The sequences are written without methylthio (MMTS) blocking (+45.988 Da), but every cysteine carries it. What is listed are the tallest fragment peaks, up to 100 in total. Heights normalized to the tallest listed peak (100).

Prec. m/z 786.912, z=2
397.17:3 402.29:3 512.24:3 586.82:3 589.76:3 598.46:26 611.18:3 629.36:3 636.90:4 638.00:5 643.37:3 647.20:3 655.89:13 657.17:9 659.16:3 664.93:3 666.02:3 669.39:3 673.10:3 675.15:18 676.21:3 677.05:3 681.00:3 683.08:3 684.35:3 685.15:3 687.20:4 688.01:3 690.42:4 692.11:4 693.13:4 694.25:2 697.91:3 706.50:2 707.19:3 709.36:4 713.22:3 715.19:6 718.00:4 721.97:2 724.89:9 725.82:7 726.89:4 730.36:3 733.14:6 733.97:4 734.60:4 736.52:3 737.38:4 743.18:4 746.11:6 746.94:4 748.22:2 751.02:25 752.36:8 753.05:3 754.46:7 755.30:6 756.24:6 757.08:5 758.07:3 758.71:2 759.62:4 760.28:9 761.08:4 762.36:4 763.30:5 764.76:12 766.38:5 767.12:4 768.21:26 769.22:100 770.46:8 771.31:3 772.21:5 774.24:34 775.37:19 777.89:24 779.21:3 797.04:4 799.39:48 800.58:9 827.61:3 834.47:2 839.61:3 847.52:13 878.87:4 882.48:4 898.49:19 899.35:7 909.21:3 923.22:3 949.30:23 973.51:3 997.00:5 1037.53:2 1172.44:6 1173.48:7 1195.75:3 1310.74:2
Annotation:
| m/z | ion |
|---|---|
| 799.39 | y7 |
| 898.49 | y8 +V |
| 598.46 | y11++ +PTV |
| 1310.74 | y12 +D |
| 655.89 | y12++ |
| 675.15 | b6 |
| 774.24 | b7 +V |
| 684.35 | y6-H2O |
| 657.17 | b6-H2O |
| 756.24 | b7-H2O |
| 777.89 | p-H2O++ |
| 676.21 | b6 13C |
| 775.37 | b7 13C |
| 800.58 | y7 13C |
| 899.35 | y8 13C |
Best hit: CIDPTVVPPVYPVK
Estimated confidence: high
Competing matches: none in contention
Mods: only the fixed ones | Formula: C73H117N15O19S2 | Calculated mass: 1571.8092 Da | Share of listed intensity explained: 32% | Backbone bonds with an ion: 4 of 13 | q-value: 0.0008 | Order not shown by the fragments: C1-I2, P4-V6, P8-K14

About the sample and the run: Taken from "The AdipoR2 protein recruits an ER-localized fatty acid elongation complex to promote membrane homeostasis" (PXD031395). Species in the dataset: Caenorhabditis elegans and Homo sapiens. Cleavage enzyme: trypsin. Fragmentation used: CID. Expect fragment mass errors of up to 0.5 m/z.